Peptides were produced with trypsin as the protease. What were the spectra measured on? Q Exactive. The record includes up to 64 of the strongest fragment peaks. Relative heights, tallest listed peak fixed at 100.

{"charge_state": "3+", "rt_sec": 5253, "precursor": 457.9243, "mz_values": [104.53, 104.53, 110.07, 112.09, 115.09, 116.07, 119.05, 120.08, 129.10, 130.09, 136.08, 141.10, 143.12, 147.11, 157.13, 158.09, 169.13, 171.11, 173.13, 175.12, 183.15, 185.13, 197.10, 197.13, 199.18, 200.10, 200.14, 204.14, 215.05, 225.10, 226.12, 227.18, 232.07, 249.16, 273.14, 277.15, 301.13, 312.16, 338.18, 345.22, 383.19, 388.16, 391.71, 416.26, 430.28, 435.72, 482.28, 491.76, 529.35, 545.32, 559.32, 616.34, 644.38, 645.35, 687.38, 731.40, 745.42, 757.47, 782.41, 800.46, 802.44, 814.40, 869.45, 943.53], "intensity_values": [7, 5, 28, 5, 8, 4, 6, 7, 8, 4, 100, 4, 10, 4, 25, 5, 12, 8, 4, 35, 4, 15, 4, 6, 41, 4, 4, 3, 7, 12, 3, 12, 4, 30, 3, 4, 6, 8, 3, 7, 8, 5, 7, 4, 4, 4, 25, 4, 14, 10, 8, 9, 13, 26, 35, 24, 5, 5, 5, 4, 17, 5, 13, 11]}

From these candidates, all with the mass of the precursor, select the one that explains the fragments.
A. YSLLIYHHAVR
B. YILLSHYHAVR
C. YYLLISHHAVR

Answer: B

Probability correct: 99%
Fragment matches: 110.07 (imm. H), 112.09 (imm. R-17), 136.08 (imm. Y), 143.12 (int. AV-28), 158.09 (y1-17), 171.11 (int. AV), 175.12 (y1), 197.10 (int. SH-28), 199.18 (int. IL-28), 225.10 (int. SH), 227.18 (int. IL), 249.16 (a2), 273.14 (int. HY-28), 277.15 (b2), 301.13 (int. HY), 345.22 (y3), 383.19 (y6-17^2), 388.16 (int. SHY), 391.71 (y6^2), 482.28 (y4), 491.76 (y8^2), 645.35 (y5), 782.41 (y6), 869.45 (y7)
Looks chimeric with: LASDIQIR, charge 2, m/z 458.27; its peaks: 185.13 (b2), 416.26 (y3), 529.35 (y4), 731.40 (y6), 802.44 (y7)